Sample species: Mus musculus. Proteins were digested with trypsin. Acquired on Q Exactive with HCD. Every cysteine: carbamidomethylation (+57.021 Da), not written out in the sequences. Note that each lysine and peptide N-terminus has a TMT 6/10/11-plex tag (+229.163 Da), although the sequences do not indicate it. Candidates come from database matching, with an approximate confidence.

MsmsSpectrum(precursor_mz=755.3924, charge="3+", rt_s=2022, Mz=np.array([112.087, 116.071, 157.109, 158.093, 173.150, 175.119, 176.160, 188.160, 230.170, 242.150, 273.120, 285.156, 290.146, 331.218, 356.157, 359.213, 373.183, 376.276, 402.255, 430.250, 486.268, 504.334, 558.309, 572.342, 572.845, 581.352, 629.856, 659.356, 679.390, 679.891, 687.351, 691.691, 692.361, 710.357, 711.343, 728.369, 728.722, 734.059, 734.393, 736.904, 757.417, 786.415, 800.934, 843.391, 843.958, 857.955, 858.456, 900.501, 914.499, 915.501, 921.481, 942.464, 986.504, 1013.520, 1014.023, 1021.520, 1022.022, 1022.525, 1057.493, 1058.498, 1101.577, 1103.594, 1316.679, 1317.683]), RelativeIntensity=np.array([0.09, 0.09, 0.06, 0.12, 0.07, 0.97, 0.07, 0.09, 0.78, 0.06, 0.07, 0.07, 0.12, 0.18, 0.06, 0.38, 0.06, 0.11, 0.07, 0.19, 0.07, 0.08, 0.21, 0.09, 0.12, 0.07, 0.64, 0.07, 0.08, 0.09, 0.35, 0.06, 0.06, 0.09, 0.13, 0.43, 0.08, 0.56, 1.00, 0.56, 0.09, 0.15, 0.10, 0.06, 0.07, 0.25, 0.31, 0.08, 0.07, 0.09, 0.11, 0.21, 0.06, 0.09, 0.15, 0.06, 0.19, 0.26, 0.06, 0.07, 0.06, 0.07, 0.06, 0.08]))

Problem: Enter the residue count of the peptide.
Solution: The peptide has 15 residues.

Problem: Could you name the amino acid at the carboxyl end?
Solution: R (arginine).

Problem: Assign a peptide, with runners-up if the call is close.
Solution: EAQEVKDVDQNLM[Oxidation]DR
Probability: 99%

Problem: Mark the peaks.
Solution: 175.119 = y1 | 290.146 = y2 | 359.213 = b1 | 430.250 = b2 | 558.309 = b3 | 687.351 = b4 | 786.415 = b5 | 572.342 = b6²⁺ | 629.856 = b7²⁺ | 679.390 = b8²⁺ | 736.904 = b9²⁺ | 800.934 = b10²⁺ | 857.955 = b11²⁺ | 914.499 = b12²⁺ | 157.109 = y1-H2O | 158.093 = y1-NH3 | 273.120 = y2-NH3 | 373.183 = y3-CH4SO | 486.268 = y4-CH4SO | 728.369 = y6-CH4SO | 843.391 = y7-CH4SO | 942.464 = y8-CH4SO | 1057.493 = y9-CH4SO | 331.218 = a1 | 402.255 = a2 | 659.356 = a4 | 734.059 = precursor-CH4SO³⁺ | 112.087 = imm R-NH3 | 230.170 = cleaved tag | 679.891 = b8²⁺ isotope | 734.393 = precursor-CH4SO³⁺ isotope | 858.456 = b11²⁺ isotope | 1058.498 = y9-CH4SO isotope